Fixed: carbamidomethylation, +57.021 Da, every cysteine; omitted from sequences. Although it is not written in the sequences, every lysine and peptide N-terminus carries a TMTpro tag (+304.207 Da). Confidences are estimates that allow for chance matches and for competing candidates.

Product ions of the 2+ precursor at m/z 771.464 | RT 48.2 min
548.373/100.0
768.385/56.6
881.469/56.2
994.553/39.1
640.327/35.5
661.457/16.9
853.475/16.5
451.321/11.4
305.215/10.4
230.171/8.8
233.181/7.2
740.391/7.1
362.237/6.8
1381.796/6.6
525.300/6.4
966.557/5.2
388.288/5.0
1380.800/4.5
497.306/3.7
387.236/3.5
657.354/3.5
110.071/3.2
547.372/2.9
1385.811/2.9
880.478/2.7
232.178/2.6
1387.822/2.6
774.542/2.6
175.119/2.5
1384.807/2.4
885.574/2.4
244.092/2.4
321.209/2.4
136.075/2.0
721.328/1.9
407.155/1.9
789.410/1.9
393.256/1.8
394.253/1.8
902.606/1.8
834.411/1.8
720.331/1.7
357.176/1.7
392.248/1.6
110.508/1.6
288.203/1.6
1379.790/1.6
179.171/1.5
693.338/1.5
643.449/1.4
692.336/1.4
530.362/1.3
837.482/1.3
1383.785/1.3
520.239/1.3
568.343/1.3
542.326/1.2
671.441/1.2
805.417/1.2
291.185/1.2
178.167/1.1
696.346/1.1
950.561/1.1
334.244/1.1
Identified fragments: y1 +K at 451.321 | y2 +P at 548.373 | y3 +I at 661.457 | y4 +I at 774.542 | y5 +Q at 902.606 | b1 +G at 362.237 | b2 +Y at 525.300 | b3 +D at 640.327 | b4 +Q at 768.385 | b5 +I at 881.469 | b6 +I at 994.553 | y2-H2O at 530.362 | y3-H2O at 643.449 | y5-NH3 at 885.574 | a1 at 334.244 | a2 at 497.306 | a4 at 740.391 | a5 at 853.475 | a6 at 966.557 | internal DQ at 244.092 | internal DQI at 357.176 | internal YDQ at 407.155 | internal YDQI at 520.239 | Imm-Y at 136.075 | cleaved tag at 305.215
Leading candidate: GYDQIIPK
Reliability: 0.99
Not ruled out: none
PTMs: only the fixed ones; Molecular formula: C59[13C]14H118N12[15N]4O19; Calculated monoisotopic mass: 1540.9110 Da; Backbone bonds with an ion: 7 of 7; Source protein: Protein O-glucosyltransferase 1 (POGLUT1, Q8NBL1); Residues the ladder does not order: none

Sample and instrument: Sample source (organism): Homo sapiens. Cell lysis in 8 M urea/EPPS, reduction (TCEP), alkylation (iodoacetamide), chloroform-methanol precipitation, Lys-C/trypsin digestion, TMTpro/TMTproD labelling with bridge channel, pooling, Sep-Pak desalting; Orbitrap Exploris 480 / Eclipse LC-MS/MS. Sample conditions: material: cells. Proteins were digested with trypsin. Fragmentation = HCD.